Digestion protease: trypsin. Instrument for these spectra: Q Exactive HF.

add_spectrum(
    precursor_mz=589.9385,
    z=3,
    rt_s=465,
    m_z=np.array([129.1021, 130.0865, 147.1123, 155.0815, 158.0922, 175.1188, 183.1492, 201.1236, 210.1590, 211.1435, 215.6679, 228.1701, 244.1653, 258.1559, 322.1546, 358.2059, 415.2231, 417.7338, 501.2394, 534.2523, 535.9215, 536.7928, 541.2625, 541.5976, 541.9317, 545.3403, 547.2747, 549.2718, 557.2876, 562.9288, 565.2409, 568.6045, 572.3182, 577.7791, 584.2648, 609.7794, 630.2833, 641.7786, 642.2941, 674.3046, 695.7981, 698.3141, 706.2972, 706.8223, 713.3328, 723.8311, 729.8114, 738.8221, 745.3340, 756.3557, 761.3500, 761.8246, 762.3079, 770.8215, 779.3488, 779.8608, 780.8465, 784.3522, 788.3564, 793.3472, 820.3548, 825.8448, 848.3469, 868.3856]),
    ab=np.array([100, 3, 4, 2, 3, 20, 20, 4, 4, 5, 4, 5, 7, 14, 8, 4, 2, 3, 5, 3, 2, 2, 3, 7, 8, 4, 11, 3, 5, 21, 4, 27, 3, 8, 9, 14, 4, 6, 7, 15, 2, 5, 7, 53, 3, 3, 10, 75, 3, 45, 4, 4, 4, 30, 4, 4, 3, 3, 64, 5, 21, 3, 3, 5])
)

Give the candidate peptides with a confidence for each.
KVEEVRDAM(ox)ENEM(ox)R 99%

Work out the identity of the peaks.
158.0922  y1-NH3+
175.1188  y1+
210.1590  b2-H2O+
211.1435  b2-NH3+
228.1701  b2+
258.1559  y2-CH4SO+
322.1546  y2+
501.2394  y4-CH4SO+
565.2409  y4+
568.6045  prec-CH4SO+++
584.2648  prec-NH3+++
609.7794  y10-CH4SO++
630.2833  y5-CH4SO+
641.7786  y10++
674.3046  y11-CH4SO++
706.2972  y11++
723.8311  b12++
738.8221  y12-CH4SO++
761.8246  y12-H2O++
762.3079  y12-NH3++
770.8215  y12++
788.3564  y13-CH4SO++
820.3548  y13++

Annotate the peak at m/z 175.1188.
m/z 175.1188 = y1+; the last residue (R), charge 1+.

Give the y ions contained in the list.
y1, y2, y4, y10, y11, y12 and y13.

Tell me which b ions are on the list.
b2 and b12.

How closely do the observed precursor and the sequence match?
The m/z calculates to 589.9382, so the error is +0.5 ppm.